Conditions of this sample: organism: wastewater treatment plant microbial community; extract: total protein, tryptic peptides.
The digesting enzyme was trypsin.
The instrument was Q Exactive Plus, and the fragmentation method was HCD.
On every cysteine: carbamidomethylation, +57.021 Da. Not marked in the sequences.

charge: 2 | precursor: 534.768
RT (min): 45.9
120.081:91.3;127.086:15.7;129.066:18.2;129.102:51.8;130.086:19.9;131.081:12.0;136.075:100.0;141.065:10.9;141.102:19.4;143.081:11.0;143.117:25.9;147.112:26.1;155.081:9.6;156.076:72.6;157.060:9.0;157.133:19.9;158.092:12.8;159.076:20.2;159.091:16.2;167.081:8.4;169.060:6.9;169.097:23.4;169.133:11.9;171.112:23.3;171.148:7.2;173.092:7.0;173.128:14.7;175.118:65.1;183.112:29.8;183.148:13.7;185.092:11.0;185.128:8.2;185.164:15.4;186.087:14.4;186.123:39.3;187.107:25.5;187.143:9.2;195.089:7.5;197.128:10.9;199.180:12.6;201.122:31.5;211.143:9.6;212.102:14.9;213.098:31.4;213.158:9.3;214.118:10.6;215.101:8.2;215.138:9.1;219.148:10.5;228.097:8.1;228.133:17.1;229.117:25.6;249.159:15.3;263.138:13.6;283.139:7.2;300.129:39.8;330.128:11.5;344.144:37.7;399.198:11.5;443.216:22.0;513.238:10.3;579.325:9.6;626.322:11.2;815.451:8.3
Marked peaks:
* 156.08 = y1 +H
* 213.10 = y2 +G
* 300.13 = y3 +S
* 399.20 = y4 +V
* 513.24 = y5 +N
* 626.32 = y6 +L
* 229.12 = b2 +ID
* 344.14 = b3 +D
* 443.22 = b4 +V
* 195.09 = y2-H2O
* 201.12 = a2
* 330.13 = internal DDV
Proposed sequence: IDDVLNVSGH
Confidence: very strong, 99%
Calculated monoisotopic mass: 1067.5247 Da | Share of listed intensity explained: 24% | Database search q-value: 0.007 | Peptide ends: one end was not made by the enzyme | Order taken from the database: I1-D2